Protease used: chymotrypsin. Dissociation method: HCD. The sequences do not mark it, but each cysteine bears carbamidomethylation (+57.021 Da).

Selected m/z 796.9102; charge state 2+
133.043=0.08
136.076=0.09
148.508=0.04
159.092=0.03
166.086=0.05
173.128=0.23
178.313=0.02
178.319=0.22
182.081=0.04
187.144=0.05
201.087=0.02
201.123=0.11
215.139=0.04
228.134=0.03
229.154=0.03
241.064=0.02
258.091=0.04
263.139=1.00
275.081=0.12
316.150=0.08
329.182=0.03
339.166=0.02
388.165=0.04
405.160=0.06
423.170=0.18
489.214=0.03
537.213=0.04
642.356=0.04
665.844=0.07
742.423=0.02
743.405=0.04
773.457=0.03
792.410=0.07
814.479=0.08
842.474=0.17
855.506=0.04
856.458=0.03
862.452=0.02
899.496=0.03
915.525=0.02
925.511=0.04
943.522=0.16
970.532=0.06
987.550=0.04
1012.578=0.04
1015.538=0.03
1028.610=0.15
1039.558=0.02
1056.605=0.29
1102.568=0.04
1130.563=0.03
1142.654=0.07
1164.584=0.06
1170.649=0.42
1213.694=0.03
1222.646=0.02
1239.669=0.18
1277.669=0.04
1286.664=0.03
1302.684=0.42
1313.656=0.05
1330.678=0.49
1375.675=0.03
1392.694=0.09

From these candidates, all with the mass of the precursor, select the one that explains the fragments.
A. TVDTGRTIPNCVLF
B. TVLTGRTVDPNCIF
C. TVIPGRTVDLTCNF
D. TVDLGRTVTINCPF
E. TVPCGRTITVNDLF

D: TVDLGRTVTINCPF.

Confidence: very high, 99%
Fragment matches:
133.043: C(cam) immonium
166.086: y1
173.128: a2
187.144: internal-TI-CO
201.123: b2
215.139: internal-TI
228.134: internal-IN
258.091: internal-CP
263.139: y2
275.081: internal-NC
316.150: b3
329.182: internal-TIN
388.165: internal-INC
405.160: y3-H2O
423.170: y3
489.214: internal-TINC
537.213: y4
642.356: b6
665.844: b12²⁺
743.405: b7
814.479: a8
842.474: b8
915.525: a9
925.511: b9-H2O
943.522: b9
1028.610: a10
1056.605: b10
1142.654: a11
1164.584: y10
1170.649: b11
1277.669: y11
1302.684: a12
1313.656: b12-NH3
1330.678: b12
1375.675: y12-NH3
1392.694: y12